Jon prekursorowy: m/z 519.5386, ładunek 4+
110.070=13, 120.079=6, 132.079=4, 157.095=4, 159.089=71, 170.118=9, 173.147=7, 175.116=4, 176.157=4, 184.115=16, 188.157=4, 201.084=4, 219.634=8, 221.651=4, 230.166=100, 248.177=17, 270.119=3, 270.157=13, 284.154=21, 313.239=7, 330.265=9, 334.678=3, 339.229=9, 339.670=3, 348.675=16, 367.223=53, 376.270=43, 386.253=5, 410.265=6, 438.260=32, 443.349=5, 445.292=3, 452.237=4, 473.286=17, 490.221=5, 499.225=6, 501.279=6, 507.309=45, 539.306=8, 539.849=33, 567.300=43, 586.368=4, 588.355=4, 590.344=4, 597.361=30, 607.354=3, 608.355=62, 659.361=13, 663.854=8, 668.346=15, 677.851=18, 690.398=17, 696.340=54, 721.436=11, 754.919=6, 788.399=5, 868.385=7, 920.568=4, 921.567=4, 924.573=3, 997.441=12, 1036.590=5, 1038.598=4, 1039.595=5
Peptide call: [+229.1629]-HAEEWDK[+229.1629]ITMK[+229.1629] - firm
Backbone bonds with an ion: 10 of 10; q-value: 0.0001; Protein: Amine oxidase [flavin-containing] A (Maoa, Q64133); Location: 148-158; Neutral mass: 2074.125 Da
What each peak is: cleaved tag 230.166 | immonium W 159.089 | y3 608.355 | b4 696.340 | b1 367.223 | y2 507.309 | y1 376.270 | b3 567.300 | y5++ 539.849 | b2 438.260 | y6++ 597.361 | b3++ 284.154 | b7++ 677.851 | y7++ 690.398 | int(DK[+229.1629]) 473.286 | b4++ 348.675 | b1++ 184.115 | a4 668.346 | int(WDK[+229.1629]) 659.361 | immonium H 110.070 | b6 997.441 | y4 721.436 | a1 339.229 | a3 539.306 | b2++ 219.634 | a2 410.265 | y8++ 754.919 | b6++ 499.225 | int(EWDK[+229.1629]) 788.399 | b6-H2O++ 490.221 | b7+++ 452.237 | int(DK[+229.1629]I) 586.368 | y3-H2O 590.344 | int(AE) 201.084 | y6-H2O++ 588.355 | int(DK[+229.1629]-CO) 445.292 | b4-H2O++ 339.670

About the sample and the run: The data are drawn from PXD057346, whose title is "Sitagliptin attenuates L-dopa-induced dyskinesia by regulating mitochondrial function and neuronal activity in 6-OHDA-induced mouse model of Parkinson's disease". Origin (species): Mus musculus. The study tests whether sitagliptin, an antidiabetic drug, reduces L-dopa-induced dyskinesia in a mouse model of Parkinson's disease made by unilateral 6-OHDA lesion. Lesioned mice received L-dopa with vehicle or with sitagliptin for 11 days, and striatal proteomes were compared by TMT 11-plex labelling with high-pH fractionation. Digestion of the proteins employed trypsin. The fragmentation method was HCD, and the measurements were made on Orbitrap Exploris 240.